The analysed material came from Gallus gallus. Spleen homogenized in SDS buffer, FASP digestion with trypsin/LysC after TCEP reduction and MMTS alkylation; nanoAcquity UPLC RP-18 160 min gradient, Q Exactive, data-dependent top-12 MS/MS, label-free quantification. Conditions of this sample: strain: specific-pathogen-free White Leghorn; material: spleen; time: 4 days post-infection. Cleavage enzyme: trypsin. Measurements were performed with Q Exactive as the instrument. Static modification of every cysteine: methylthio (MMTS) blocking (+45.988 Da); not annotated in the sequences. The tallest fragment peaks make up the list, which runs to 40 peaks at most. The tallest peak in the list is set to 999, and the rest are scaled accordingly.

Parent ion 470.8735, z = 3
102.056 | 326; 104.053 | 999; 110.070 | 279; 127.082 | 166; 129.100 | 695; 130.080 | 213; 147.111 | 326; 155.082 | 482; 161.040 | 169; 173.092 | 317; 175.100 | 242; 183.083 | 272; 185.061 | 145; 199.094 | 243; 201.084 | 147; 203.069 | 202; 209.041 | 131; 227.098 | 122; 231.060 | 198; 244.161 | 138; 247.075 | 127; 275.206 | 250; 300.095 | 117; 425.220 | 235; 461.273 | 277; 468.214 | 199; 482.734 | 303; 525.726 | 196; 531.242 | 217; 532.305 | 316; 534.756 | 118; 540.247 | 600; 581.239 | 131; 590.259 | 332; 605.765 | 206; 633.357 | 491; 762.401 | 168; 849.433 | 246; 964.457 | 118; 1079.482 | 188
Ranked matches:
1. EAMDDSETAGEKK (0.99)
Mods: none; Formula: C55H91N15O26S; Calculated monoisotopic mass: 1409.5980 Da; Cleavages seen: 10 of 12; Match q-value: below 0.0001
Peak assignments:
102.056 | 326 a1; 104.053 | 999 immonium M; 110.070 | 279 none; 127.082 | 166 none; 129.100 | 695 none; 130.080 | 213 none; 147.111 | 326 y1; 155.082 | 482 none; 161.040 | 169 none; 173.092 | 317 a2; 175.100 | 242 none; 183.083 | 272 none; 185.061 | 145 none; 199.094 | 243 none; 201.084 | 147 b2; 203.069 | 202 none; 209.041 | 131 none; 227.098 | 122 none; 231.060 | 198 int(DD); 244.161 | 138 none; 247.075 | 127 int(MD); 275.206 | 250 y2; 300.095 | 117 none; 425.220 | 235 y8^2; 461.273 | 277 y4; 468.214 | 199 none; 482.734 | 303 y9^2; 525.726 | 196 none; 531.242 | 217 y10-H2O^2; 532.305 | 316 y5; 534.756 | 118 none; 540.247 | 600 y10^2; 581.239 | 131 none; 590.259 | 332 none; 605.765 | 206 y11^2; 633.357 | 491 y6; 762.401 | 168 y7; 849.433 | 246 y8; 964.457 | 118 y9; 1079.482 | 188 y10